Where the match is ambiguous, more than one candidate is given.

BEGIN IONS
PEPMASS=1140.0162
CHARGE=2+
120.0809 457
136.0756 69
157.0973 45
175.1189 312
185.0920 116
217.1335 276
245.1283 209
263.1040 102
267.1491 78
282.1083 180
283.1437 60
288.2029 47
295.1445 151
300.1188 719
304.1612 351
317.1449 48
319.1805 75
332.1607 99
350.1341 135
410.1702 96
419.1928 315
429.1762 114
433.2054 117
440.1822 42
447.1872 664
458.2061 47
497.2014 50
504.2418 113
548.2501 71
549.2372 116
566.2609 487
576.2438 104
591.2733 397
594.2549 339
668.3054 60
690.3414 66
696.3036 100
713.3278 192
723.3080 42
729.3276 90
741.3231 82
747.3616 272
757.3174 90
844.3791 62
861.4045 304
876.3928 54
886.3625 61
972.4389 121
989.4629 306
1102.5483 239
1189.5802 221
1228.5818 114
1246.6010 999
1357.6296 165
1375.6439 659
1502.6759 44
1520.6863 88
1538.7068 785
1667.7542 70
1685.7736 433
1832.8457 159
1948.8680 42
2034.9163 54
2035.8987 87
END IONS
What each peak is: 175.1189 -> y(1) +R; 304.1612 -> y(2) +E; 433.2054 -> y(3) +E; 504.2418 -> y(4) +A; 591.2733 -> y(5) +S; 690.3414 -> y(6) +V; 747.3616 -> y(7) +G; 861.4045 -> y(8) +N; 989.4629 -> y(9) +Q; 1102.5483 -> y(10) +L; 1189.5802 -> y(11) +S; 1246.6010 -> y(12) +G; 1375.6439 -> y(13) +E; 1538.7068 -> y(14) +Y; 1685.7736 -> y(15) +F; 1832.8457 -> y(16) +F; 2034.9163 -> y(18) +SD; 245.1283 -> b(2) +FP; 332.1607 -> b(3) +S; 447.1872 -> b(4) +D; 594.2549 -> b(5) +F; 741.3231 -> b(6) +F; 844.3791 -> y(8)-NH3; 972.4389 -> y(9)-NH3; 1228.5818 -> y(12)-H2O; 1357.6296 -> y(13)-H2O; 1520.6863 -> y(14)-H2O; 1667.7542 -> y(15)-H2O; 429.1762 -> b(4)-H2O; 576.2438 -> b(5)-H2O; 723.3080 -> b(6)-H2O; 217.1335 -> a(2); 419.1928 -> a(4); 566.2609 -> a(5); 713.3278 -> a(6); 157.0973 -> int. GV; 185.0920 -> int. PS; 263.1040 -> int. DF; 267.1491 -> int. FF-CO; 282.1083 -> int. PSD-H2O; 295.1445 -> int. FF; 300.1188 -> int. PSD; 350.1341 -> int. SDF; 410.1702 -> int. DFF; 440.1822 -> int. FYE; 458.2061 -> int. FFY; 497.2014 -> int. SDFF; 757.3174 -> int. PSDFFY; 120.0809 -> Imm-F; 136.0756 -> Imm-Y
Peptide: FPSDFFYEGSLQNGVSAEER
Estimated confidence: secure, 99%
Calculated mass: 2278.0178 Da
Mass error: +0.0 ppm
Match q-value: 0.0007
Neutral mass: 2278.018 Da
Residues the ladder does not order: F1-P2

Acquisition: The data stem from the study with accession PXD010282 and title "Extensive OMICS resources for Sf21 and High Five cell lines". Organisms in this study: Spodoptera frugiperda and Trichoplusia ni. Experimental condition: strain: Sf21; material: cells; extract: tryptic peptides, high pH reversed-phase prefractionated; method: MaxQuant Andromeda peak list, HCD FTMS. Proteolysis: trypsin. Processing: isotope clusters collapsed and converted to charge 1; other peaks left as measured.